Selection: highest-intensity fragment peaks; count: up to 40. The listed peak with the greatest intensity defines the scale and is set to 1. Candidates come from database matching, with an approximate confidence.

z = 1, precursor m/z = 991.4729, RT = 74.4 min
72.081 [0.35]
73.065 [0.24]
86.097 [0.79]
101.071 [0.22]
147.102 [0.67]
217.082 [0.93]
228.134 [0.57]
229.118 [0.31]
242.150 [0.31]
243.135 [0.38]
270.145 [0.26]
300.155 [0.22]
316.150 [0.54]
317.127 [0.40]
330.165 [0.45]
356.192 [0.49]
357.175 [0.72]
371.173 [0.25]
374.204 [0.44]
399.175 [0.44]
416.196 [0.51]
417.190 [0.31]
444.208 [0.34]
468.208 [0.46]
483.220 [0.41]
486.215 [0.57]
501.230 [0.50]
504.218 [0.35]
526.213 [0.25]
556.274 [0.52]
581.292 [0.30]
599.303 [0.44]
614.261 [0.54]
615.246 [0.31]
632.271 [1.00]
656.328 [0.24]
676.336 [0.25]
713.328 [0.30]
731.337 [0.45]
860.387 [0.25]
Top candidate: SEVQGMVEL
Assignment confidence: 0.99
Alternatives: n/a
Mods: none
Molecular formula: C41H70N10O16S
Theoretical neutral mass: 990.4692 Da
Precursor error: -3.6 ppm
Protein match: Ubiquitin-like modifier-activating enzyme 1 (UBA1, P22314)
Position in protein: 251-259
Taxon: Homo sapiens
Observed mass: 990.466 Da
Assignments:
72.081 [0.35] Imm-V
73.065 [0.24] ?
86.097 [0.79] Imm-L/I
101.071 [0.22] Imm-Q
147.102 [0.67] ?
217.082 [0.93] b2
228.134 [0.57] VQ internal
229.118 [0.31] EV internal
242.150 [0.31] ?
243.135 [0.38] y2-H2O
270.145 [0.26] ?
300.155 [0.22] ?
316.150 [0.54] b3
317.127 [0.40] QGM internal
330.165 [0.45] ?
356.192 [0.49] ?
357.175 [0.72] EVQ internal
371.173 [0.25] ?
374.204 [0.44] ?
399.175 [0.44] ?
416.196 [0.51] VQGM internal
417.190 [0.31] ?
444.208 [0.34] b4
468.208 [0.46] ?
483.220 [0.41] b5-H2O
486.215 [0.57] ?
501.230 [0.50] b5
504.218 [0.35] ?
526.213 [0.25] ?
556.274 [0.52] ?
581.292 [0.30] ?
599.303 [0.44] ?
614.261 [0.54] b6-H2O
615.246 [0.31] b6-NH3
632.271 [1.00] b6
656.328 [0.24] ?
676.336 [0.25] y6
713.328 [0.30] b7-H2O
731.337 [0.45] b7
860.387 [0.25] b8

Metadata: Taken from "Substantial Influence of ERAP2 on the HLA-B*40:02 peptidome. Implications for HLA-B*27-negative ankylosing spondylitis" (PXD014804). The sample originates from Homo sapiens. Recorded for this sample: strain: HMy2.C1R transfected with HLA-B*40:02; material: B lymphoblastoid cells; extract: HLA class I-bound peptides (W6/32 immunoaffinity, acid elution). Note that the peptides were measured with no protease digestion. The instrument in this experiment was Q Exactive; ions were fragmented by HCD.